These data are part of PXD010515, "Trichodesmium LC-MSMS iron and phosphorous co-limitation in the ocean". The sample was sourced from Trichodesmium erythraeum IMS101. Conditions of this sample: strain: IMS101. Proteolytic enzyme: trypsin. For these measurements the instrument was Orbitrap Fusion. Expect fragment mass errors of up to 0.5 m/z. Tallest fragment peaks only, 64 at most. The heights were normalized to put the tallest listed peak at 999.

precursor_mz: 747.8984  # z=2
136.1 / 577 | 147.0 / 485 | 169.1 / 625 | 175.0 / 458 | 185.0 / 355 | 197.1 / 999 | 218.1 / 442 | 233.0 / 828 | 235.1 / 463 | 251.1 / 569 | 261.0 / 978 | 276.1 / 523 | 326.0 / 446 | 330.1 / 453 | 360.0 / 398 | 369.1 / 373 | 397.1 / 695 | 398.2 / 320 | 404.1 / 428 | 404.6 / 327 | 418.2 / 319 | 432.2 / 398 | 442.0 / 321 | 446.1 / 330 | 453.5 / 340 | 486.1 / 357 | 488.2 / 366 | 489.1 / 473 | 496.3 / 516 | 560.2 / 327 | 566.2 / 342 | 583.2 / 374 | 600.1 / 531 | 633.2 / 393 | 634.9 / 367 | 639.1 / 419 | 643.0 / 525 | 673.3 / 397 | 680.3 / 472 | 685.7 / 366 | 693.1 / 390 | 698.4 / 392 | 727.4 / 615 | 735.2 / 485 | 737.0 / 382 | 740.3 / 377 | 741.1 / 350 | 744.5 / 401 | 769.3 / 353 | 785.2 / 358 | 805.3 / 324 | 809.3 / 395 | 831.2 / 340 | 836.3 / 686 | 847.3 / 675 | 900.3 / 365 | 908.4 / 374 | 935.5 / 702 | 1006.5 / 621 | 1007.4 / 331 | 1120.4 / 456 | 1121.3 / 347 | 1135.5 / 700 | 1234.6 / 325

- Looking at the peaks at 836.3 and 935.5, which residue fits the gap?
  That is a gap of 99.2, so it matches valine (V) (residue mass 99.1).

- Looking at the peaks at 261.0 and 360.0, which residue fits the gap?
  The gap is 99.0, which matches valine (V), residue mass 99.1.

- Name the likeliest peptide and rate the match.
  1. YPVEAVTTMATIAK	confident

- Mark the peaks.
  - y1, 147.0
- y2, 218.1
- y4, 432.2
- y7, 735.2
- y8, 836.3
- y9, 935.5
- y10, 1006.5
- y11, 1135.5
- y12, 1234.6
- b2, 261.0
- b3, 360.0
- b4, 489.1
- b5, 560.2
- a2, 233.0
- y10 isotope, 1007.4

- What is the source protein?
  Pyruvate kinase (Tery_2926, Q110I2), residues 325 to 338.

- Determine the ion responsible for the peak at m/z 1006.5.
  The peak at m/z 1006.5 is the ion y10, which here means the last 10 residues (AVTTMATIAK), charge 1+.

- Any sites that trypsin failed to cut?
  No.